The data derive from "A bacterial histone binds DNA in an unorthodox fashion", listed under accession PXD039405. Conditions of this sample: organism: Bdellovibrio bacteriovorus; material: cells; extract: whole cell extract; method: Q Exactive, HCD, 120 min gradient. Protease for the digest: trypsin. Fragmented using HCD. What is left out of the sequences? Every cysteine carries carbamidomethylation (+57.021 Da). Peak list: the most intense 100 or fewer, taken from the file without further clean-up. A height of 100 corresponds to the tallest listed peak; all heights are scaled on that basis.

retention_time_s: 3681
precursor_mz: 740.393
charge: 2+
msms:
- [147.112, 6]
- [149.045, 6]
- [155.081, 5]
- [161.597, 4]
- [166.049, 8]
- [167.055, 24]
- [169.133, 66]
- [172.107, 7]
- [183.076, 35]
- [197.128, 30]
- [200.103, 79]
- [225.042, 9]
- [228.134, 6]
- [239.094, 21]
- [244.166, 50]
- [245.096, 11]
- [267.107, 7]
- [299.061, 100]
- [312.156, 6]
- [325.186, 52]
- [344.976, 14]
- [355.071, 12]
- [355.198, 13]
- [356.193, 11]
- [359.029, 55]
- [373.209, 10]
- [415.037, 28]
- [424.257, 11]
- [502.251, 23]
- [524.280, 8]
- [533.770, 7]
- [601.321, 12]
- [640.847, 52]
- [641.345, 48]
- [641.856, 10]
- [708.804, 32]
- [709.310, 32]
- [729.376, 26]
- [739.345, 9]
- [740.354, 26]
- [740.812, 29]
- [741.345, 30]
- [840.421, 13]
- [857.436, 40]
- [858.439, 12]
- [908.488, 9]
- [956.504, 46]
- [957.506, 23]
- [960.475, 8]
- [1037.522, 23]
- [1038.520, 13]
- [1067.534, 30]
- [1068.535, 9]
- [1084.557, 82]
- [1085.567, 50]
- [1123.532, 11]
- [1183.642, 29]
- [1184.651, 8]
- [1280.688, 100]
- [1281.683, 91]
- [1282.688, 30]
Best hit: AQPVQVQQVEEPK
Probability correct: 0.99
Next best: none
Monoisotopic mass: 1478.7729 Da; Explained intensity: 67%; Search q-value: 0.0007; Source protein: Outer membrane protein beta-barrel domain-containing protein (B9G79_11145, A0A1Z3N9I5); Location: 160-172; Protein's organism: Bdellovibrio bacteriovorus; Precursor neutral mass: 1478.771 Da; Order taken from the database: A1-Q2
Peak annotations:
147.112,y1+
169.133,internal-PV-CO
172.107,a2+
183.076,b2-NH3+
197.128,internal-PV
200.103,b2+
228.134,internal-VQ
244.166,y2+
325.186,internal-QPV
355.198,y3-H2O+
356.193,y6-H2O++
373.209,y3+
424.257,internal-PVQV
502.251,y4+
524.280,b5+
601.321,y5+
640.847,y11++
641.345,y11++ iso1
729.376,y6+
840.421,y7-NH3+
857.436,y7+
858.439,y7+ iso1
956.504,y8+
957.506,y8+ iso1
1067.534,y9-NH3+
1068.535,y9-NH3+ iso1
1084.557,y9+
1085.567,y9+ iso1
1183.642,y10+
1184.651,y10+ iso1
1280.688,y11+
1281.683,y11+ iso1
1282.688,y11+ iso2